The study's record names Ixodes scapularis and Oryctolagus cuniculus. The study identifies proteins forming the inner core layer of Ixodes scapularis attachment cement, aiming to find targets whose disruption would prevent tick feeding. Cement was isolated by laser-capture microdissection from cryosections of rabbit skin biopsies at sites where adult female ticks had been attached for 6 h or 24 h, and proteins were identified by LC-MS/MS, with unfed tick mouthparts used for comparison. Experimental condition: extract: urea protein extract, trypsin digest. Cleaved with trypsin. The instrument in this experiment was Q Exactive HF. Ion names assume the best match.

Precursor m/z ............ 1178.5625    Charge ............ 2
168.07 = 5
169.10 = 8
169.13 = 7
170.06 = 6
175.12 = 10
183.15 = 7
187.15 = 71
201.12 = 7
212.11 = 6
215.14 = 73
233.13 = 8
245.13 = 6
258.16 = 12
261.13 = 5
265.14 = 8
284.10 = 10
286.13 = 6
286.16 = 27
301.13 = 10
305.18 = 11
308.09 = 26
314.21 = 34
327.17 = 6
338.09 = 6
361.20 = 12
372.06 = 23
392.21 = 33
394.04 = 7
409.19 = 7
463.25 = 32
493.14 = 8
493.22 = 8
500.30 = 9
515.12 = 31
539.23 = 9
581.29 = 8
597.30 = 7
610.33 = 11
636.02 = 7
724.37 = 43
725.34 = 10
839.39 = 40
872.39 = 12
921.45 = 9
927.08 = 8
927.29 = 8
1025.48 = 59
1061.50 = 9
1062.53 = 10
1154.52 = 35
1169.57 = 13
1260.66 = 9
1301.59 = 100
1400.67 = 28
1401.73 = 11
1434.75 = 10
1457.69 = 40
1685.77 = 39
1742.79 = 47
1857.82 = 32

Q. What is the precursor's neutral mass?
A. A neutral mass of 2355.110 Da follows from (m/z − 1.00728) × 2.

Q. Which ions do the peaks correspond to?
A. 305.18 y3, 392.21 y4, 463.25 y5, 610.33 y6, 724.37 y7, 839.39 y8, 1025.48 y9, 1154.52 y10, 1301.59 y11, 1400.67 y12, 1457.69 y13, 1685.77 y15, 1742.79 y16, 215.14 b2, 314.21 b3, 500.30 b4, 597.30 b5-NH3, 187.15 a2, 1169.57 p-H2O²⁺, 258.16 int VW-CO, 286.13 int GPM, 286.16 int VW, 301.13 int WN

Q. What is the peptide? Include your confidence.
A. TIVWNGPMGVFEWDNFASGTK [99%]

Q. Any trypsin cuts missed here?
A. None.